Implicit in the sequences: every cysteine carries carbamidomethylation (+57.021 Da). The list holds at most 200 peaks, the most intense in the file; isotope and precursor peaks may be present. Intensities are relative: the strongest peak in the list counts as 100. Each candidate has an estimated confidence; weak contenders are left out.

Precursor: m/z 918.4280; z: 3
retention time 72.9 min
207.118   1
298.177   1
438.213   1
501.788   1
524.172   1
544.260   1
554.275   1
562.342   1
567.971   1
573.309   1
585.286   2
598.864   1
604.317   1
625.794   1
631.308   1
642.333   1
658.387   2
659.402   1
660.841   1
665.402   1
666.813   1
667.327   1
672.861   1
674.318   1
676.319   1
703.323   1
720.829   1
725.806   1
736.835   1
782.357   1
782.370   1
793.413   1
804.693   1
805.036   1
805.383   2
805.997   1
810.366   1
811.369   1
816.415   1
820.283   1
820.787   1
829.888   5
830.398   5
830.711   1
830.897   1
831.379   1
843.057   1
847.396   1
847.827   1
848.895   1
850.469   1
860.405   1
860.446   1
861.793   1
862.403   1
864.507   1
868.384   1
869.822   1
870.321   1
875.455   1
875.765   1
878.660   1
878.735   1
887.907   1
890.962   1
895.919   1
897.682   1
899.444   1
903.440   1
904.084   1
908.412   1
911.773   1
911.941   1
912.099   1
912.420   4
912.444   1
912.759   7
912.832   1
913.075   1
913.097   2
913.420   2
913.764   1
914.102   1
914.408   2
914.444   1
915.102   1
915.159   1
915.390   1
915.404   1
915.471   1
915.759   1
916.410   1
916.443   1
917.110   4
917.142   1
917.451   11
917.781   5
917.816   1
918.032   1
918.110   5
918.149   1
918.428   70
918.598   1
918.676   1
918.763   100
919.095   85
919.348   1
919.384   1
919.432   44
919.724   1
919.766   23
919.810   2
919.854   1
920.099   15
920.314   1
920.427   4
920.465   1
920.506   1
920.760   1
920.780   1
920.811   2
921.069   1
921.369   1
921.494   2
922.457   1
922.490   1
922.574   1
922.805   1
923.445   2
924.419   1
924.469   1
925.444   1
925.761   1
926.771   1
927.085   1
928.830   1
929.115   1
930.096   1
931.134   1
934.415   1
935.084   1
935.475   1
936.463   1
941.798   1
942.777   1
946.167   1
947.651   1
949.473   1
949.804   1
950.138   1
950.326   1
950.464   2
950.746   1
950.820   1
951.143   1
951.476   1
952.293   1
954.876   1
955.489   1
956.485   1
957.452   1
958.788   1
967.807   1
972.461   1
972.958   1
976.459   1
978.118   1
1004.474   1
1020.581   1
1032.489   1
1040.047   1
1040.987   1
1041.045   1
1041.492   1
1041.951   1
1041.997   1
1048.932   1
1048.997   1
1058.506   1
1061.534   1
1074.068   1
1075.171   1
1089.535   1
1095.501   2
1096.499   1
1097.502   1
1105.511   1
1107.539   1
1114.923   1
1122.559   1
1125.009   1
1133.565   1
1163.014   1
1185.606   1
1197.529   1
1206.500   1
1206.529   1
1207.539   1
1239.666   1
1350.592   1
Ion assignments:
y5: 658.387
y7: 860.446
y9: 1032.489
y10²⁺: 585.286
y11²⁺: 666.813
y15²⁺: 829.888
y18²⁺: 972.461
y19²⁺: 1040.987
y20²⁺: 1105.511
y21²⁺: 1163.014
y22²⁺: 1206.529
y22³⁺: 804.693
b5: 544.260
b7: 810.366
b10: 1095.501
b13: 1350.592
y8-H2O: 957.452
y22-H2O²⁺: 1197.529
a7: 782.370
precursor-H2O³⁺: 912.420
precursor³⁺: 918.428
b7 iso1: 811.369
precursor-H2O³⁺ iso1: 912.759
precursor-H2O³⁺ iso2: 913.097
precursor³⁺ iso1: 918.763
precursor³⁺ iso2: 919.095
precursor³⁺ iso3: 919.432
y18²⁺ iso1: 972.958
y19²⁺ iso1: 1041.492
y19²⁺ iso2: 1041.997
b10 iso1: 1096.499
b10 iso2: 1097.502
ID: EVISDEHGIDPTGAYHGDSDLQLER (confidence 90%)
Mass error: +1.6 ppm
Matched intensity: 65%
Bond coverage: 12 of 24

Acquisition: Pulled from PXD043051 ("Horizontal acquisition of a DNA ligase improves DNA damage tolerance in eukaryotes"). The sample analysed here came from Adineta vaga. Recorded for this sample: material: whole animal soluble protein extract. Proteins were digested with trypsin. Acquisition instrument: timsTOF Pro.